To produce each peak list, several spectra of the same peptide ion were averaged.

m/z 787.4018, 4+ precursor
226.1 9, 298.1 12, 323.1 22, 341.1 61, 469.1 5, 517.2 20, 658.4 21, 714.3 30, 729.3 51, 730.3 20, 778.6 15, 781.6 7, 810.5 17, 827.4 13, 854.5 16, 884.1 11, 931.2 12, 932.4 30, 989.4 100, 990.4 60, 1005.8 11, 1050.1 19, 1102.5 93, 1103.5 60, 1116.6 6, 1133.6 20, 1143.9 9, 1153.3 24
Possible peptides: {"EIDASAVKPEPAGDDARPVESIGIAEPVDAK": "60%"}
Explained peaks: y6 = 658.4, y7 = 729.3, y7+i = 730.3, y23^3 = 778.6, y25^3 = 854.5, y17^2 = 884.1, y18-18^2 = 932.4, y20^2 = 1005.8, b23-18^2 = 1143.9, b23^2 = 1153.3

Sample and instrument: The sample was taken from Zea mays. Fragmentation: HCD. Fragment masses are of low resolution, good to about 0.5 m/z.